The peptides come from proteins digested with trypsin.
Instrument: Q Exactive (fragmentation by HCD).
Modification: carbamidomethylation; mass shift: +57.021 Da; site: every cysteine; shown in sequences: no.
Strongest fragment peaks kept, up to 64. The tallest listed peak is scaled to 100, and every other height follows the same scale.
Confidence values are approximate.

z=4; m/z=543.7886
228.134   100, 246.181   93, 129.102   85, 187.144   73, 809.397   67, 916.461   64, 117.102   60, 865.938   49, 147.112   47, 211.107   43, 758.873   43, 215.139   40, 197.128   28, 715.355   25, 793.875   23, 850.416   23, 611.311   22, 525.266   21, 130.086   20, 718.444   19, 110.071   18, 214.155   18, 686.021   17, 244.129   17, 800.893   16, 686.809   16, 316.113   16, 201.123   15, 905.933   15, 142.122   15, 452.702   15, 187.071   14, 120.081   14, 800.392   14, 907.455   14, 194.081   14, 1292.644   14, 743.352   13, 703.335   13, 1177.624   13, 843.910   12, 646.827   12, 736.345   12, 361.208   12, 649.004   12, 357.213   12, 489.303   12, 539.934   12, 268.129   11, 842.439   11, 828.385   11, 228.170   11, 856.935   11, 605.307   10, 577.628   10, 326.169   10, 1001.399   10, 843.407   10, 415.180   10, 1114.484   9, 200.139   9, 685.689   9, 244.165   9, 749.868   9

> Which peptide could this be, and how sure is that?
VQITLTSHDCGELTKKDVK
Confidence in the match: 99%
Alternatives: nothing close

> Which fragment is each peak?
110.071 imm. H; 129.102 y1-H2O; 130.086 y1-NH3; 147.112 y1; 187.071 int(GE); 187.144 int(IT-CO); 197.128 int(IT-H2O); 200.139 a2; 211.107 b2-NH3; 215.139 int(IT); 228.134 b2; 228.170 y2-H2O; 244.129 int(KD); 246.181 y2; 361.208 y3; 489.303 y4; 539.934 y14+++; 577.628 y15+++; 611.311 y16+++; 646.827 y11++; 649.004 y17+++; 715.355 y12++; 718.444 y6; 749.868 y13-H2O++; 758.873 y13++; 800.392 y14-H2O++; 800.893 y14-H2O++ M+1; 809.397 y14++; 856.935 y15-H2O++; 865.938 y15++; 907.455 y16-H2O++; 916.461 y16++; 1177.624 y10; 1292.644 y11

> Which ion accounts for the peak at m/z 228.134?
The peak at m/z 228.134 is b2: the first 2 residues (VQ), charge 1+.

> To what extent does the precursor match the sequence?
Calculation gives m/z 543.7887, hence an error of -0.1 ppm.